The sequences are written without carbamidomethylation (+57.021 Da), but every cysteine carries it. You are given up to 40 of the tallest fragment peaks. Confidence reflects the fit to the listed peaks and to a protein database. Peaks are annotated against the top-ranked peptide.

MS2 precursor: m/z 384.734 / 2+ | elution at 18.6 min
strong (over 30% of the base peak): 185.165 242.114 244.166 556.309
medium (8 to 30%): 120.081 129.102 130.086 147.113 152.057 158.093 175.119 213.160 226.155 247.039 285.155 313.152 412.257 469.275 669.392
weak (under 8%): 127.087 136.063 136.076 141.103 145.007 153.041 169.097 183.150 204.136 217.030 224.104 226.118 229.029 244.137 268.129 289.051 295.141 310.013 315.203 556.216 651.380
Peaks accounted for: y1 = 147.113 | y2 = 244.166 | y3 = 315.203 | y4 = 412.257 | y5 = 469.275 | y6 = 556.309 | y7 = 669.392 | b2 = 213.160 | y1-H2O = 129.102 | y1-NH3 = 130.086 | y2-H2O = 226.155 | y7-H2O = 651.380 | a2 = 185.165 | PA-CO internal = 141.103 | PA internal = 169.097 | SGP-H2O internal = 224.104 | GPA internal = 226.118 | SGP internal = 242.114 | SGPA internal = 313.152
Match: VLSGPAPK
Confidence: almost certain
Also possible: n/a
PTMs: none
Explained intensity: 72%
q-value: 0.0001
Protein: 6-phosphogluconate dehydrogenase, decarboxylating (gnd, B4ESZ4)
Species: Proteus mirabilis

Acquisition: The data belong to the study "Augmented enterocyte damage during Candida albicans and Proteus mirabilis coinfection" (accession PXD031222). Species listed for the study: Candida albicans and Proteus mirabilis HI4320. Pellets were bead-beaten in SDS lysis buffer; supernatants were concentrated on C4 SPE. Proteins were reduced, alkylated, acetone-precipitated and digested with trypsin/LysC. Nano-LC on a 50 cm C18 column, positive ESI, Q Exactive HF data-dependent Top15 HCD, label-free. Sample conditions: strain: HI4320; medium: KBM cell culture medium; treatment: none (unconditioned medium); time: 5 h. enzyme=trypsin. Spectra were acquired on Q Exactive HF.